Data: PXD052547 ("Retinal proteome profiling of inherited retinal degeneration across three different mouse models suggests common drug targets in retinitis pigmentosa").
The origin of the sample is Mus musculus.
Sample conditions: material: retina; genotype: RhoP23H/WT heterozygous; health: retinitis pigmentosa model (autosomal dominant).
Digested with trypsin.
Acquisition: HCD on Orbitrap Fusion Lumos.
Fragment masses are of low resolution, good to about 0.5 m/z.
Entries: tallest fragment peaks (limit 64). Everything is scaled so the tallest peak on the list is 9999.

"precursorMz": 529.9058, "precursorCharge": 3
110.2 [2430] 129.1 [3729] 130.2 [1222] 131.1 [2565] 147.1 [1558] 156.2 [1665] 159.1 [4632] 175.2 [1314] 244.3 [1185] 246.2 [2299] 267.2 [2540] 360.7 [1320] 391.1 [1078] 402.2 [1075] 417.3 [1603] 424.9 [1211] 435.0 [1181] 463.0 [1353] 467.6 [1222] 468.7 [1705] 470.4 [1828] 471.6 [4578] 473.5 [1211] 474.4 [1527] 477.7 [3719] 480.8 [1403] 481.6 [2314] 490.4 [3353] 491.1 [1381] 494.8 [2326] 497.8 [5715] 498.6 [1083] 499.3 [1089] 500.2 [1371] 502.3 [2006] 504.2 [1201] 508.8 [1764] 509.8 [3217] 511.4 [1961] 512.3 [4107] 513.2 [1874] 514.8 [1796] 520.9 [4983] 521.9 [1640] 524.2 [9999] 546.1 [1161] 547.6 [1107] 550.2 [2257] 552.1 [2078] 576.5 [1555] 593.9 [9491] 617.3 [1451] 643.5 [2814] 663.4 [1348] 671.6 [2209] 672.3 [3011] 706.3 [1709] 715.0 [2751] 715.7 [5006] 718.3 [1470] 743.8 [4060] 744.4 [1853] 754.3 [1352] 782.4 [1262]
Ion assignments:
147.1: y1 +K
546.1: y5
617.3: y6 +A
754.3: y7 +H
593.9: y11 2+
643.5: y12 2+ +V
715.7: y14 2+ +SG
743.8: y15 2+ +G
159.1: b2 +TG
246.2: b3 +S
402.2: b5 +GV
129.1: y1-H2O
131.1: a2 or y2 2+
550.2: y10 2+ or b12 2+
524.2: parent-H2O 3+
110.2: immonium H
ID: TGSGVSTEDHAGNNNK (secure)
PTMs: none
Calculated monoisotopic mass: 1586.6921 Da
Mass error: +2.2 ppm
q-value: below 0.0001
Taxon: Mus musculus
Measured neutral mass: 1586.696 Da
Residues the ladder does not order: S6-D9, G12-N15